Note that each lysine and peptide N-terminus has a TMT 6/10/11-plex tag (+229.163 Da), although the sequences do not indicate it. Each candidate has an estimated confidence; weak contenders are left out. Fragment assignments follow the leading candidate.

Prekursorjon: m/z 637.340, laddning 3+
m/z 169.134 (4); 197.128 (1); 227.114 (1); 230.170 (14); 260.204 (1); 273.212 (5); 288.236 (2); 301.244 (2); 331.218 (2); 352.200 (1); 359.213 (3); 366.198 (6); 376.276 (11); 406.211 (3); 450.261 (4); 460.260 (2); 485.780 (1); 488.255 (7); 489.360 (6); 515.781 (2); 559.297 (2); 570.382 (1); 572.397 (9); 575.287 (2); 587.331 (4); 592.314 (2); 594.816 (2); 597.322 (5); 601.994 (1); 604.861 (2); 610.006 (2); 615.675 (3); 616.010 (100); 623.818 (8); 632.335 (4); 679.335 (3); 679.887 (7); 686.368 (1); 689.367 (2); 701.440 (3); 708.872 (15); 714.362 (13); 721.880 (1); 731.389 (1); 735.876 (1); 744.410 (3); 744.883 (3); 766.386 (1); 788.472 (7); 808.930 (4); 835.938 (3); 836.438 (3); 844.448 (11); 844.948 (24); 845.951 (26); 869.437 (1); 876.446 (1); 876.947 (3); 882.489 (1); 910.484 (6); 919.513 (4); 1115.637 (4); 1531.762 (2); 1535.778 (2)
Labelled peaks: y1 +K (376.276), y2 +I (489.360), b1 +E (359.213), b2 +E (488.255), b3 +S (575.287), b4 +R (731.389), b4(2+) (366.198), y3-CH4SO (572.397), y4-CH4SO (701.440), y5-CH4SO (788.472), y6-CH4SO (919.513), y8-CH4SO (1115.637), b4-NH3 (714.362), b5-NH3(2+) (406.211), b6-NH3 (910.484), a1 (331.218), a2 (460.260), prec-CH4SO(3+) (616.010), whole tag (230.170)
Shortlist:
#1 EESRPVMSEM[Oxidation]IK (0.60)
#2 EESRPVM[Oxidation]SEMIK (0.40)
Positional isomers that this scan does not fully resolve.
From protein: GH10454p (Dmel\CG10562, Q961Q8) | Organism: Drosophila melanogaster

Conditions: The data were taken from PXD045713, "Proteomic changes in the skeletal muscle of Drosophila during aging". Sample origin: Drosophila melanogaster. Recorded for this sample: run type: fraction series; strain: w1118; material: thorax (skeletal muscle), male; mixed conditions: age 1 week and 8 weeks; fraction: 10. The proteins underwent trypsin digestion. Recorded with HCD fragmentation (instrument: Orbitrap Fusion).